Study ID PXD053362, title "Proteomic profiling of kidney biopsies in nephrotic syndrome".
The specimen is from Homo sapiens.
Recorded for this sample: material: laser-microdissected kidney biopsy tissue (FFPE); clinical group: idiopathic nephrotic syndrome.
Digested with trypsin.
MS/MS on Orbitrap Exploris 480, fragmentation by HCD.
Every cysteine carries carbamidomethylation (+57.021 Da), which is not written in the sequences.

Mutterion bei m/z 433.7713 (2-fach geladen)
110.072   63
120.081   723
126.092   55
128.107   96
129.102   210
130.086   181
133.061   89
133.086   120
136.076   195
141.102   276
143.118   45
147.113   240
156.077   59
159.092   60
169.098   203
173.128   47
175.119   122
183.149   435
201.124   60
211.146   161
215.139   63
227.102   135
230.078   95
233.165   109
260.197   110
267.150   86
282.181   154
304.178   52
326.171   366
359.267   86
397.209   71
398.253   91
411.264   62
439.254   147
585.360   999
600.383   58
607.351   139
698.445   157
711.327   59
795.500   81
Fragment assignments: y(1) (147.11); y(2) (260.20); y(3) (359.27); y(5) (585.36); b(3) (282.18); b(6) (607.35); y(1)-H2O (129.10); y(1)-NH3 (130.09); int(P(+15.99)P(+15.99)V) (326.17); int(P(+15.99)P(+15.99)VI) (439.25)
Interpretation: LAPP(+15.99)P(+15.99)VIK, probability 65%
Observed mass: 865.528 Da